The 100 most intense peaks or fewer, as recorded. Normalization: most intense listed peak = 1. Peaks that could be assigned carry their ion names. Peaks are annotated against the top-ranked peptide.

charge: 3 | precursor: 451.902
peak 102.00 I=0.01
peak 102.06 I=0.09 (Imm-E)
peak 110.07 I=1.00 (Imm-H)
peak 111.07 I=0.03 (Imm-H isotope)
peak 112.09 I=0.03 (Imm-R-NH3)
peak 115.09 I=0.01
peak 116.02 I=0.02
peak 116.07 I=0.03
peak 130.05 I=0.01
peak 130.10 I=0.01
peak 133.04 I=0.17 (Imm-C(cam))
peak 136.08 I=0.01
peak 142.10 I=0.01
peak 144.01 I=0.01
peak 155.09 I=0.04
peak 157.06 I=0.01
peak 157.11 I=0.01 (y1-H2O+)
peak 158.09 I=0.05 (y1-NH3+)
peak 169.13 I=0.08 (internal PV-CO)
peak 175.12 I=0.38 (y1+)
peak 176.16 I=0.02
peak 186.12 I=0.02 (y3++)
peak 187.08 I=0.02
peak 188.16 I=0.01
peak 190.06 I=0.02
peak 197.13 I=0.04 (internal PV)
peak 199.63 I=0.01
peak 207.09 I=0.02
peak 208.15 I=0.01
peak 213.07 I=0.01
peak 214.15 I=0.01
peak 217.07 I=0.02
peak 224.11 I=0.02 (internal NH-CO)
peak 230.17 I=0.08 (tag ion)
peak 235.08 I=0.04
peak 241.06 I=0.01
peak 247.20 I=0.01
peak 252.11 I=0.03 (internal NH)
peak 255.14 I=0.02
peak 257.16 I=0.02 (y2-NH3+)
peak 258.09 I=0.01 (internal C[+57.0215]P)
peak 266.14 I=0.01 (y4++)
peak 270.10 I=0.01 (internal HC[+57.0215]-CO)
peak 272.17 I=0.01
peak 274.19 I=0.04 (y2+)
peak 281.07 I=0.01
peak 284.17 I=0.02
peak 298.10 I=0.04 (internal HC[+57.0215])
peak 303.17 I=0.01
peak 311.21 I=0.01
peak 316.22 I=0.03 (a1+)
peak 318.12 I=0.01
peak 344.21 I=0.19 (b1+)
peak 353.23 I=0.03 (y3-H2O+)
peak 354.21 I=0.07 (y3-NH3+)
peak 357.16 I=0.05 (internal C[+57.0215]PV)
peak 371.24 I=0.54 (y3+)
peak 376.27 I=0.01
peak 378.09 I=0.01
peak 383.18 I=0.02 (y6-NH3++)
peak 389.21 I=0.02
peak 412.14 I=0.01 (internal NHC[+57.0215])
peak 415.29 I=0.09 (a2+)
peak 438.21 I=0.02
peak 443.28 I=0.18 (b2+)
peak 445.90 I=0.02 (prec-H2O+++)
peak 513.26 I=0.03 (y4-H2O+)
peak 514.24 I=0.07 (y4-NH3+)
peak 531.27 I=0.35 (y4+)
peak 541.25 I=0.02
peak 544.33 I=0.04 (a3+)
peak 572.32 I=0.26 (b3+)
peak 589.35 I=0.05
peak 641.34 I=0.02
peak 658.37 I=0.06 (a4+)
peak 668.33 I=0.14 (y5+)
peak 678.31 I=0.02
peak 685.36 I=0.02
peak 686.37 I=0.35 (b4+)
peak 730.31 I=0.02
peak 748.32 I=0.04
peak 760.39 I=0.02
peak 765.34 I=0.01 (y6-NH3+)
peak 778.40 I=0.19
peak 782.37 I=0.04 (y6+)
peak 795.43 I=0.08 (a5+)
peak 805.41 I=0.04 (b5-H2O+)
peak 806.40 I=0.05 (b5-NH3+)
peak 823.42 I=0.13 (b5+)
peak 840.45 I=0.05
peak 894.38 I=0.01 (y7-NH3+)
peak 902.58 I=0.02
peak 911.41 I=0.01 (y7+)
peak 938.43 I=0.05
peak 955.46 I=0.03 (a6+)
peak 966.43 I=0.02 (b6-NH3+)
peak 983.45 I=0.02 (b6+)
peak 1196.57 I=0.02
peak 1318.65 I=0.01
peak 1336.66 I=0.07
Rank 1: [+229.1629]-NVENHC[+57.0215]PVR
Confidence: almost certain
Could also be: n/a
PTMs: a TMT 6/10/11-plex tag on the N-terminus and carbamidomethylation on C6
Chemical formula: C53[13C]4H93N18[15N]O17S
Monoisotopic mass: 1352.6822 Da
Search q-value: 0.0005
Protein: YDG domain-containing protein (NEMVEDRAFT_v1g137732, A7SYA6)
Organism: Nematostella vectensis
Observed mass: 1352.684 Da

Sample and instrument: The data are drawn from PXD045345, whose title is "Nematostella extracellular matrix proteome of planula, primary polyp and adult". The sample derives from Nematostella vectensis. Recorded for this sample: material: decellularized mesoglea (extracellular matrix). Digestion enzyme: trypsin. Data acquired on Q Exactive.